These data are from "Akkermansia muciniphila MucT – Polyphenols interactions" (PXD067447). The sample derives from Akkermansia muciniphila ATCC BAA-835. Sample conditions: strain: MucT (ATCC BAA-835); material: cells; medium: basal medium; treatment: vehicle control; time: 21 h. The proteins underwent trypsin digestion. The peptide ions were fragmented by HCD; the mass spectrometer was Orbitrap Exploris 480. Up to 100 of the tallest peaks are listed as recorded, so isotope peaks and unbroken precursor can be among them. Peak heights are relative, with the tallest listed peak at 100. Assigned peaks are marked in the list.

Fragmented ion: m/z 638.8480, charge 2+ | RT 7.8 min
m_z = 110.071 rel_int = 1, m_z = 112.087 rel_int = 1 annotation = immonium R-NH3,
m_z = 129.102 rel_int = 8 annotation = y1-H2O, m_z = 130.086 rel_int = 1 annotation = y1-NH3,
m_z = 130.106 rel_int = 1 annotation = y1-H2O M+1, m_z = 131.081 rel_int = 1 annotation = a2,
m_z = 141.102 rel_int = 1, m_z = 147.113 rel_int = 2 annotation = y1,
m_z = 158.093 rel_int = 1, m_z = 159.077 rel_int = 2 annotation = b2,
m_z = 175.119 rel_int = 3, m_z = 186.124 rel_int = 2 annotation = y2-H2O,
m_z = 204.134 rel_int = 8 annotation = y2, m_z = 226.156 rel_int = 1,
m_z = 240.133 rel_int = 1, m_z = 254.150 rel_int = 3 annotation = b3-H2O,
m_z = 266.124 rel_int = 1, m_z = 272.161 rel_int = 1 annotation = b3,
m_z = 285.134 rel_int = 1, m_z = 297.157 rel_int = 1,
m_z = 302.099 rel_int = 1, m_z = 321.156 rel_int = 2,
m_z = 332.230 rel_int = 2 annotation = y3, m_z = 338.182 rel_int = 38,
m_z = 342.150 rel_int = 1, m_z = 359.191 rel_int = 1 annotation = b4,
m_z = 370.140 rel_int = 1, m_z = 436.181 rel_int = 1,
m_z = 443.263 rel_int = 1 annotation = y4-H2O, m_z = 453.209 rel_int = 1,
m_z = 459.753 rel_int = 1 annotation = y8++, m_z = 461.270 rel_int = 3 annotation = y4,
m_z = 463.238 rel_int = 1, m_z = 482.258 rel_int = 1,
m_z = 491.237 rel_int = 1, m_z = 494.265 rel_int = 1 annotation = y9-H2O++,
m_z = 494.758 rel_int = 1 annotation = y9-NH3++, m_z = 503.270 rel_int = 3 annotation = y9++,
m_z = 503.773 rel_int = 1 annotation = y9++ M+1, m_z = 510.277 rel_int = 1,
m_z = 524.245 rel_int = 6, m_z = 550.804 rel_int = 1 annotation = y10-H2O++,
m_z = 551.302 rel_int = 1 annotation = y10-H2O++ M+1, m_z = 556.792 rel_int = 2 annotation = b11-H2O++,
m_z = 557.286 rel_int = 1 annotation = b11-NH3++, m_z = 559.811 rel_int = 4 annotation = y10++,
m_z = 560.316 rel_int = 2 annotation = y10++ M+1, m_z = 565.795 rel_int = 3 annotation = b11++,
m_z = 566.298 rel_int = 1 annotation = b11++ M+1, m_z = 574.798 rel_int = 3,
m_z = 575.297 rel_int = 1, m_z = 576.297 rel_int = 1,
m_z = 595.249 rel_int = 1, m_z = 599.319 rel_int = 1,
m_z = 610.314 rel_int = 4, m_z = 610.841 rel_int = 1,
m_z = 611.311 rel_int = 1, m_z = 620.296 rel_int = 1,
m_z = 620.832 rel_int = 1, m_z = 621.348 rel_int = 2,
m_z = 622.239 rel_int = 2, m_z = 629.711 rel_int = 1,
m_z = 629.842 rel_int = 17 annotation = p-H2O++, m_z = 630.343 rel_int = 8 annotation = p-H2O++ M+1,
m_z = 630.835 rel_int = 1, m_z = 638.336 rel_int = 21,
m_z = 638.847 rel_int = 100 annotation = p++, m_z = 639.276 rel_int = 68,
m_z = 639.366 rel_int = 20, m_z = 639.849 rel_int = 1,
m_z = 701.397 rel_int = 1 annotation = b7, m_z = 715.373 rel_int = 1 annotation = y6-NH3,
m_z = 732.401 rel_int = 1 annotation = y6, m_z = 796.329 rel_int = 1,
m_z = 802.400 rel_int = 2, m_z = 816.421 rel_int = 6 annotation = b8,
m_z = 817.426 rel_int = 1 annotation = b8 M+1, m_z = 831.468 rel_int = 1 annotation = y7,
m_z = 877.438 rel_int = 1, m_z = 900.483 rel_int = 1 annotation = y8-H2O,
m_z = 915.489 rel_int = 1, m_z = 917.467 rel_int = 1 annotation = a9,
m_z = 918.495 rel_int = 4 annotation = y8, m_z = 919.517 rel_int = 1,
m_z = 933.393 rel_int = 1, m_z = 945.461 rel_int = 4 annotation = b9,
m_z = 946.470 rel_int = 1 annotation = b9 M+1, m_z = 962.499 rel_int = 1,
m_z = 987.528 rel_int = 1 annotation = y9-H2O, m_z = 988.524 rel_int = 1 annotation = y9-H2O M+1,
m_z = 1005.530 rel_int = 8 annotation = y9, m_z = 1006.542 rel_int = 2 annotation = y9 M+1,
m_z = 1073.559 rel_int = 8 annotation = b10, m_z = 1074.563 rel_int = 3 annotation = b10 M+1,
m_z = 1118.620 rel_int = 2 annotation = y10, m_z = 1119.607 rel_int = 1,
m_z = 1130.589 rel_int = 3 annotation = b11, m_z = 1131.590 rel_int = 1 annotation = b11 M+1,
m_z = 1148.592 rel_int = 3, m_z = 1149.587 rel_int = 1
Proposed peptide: GTLSSVRDEKGK - 99%
Molecular formula: C52H93N17O20
Precursor mass error: +2.5 ppm
Bond coverage: 10 of 11
Source protein: Tryptophanase (Amuc_1995, B2UP35)
Residues: 395-406
Organism: Akkermansia muciniphila
Neutral mass: 1275.681 Da
Order not shown by the fragments: G1-T2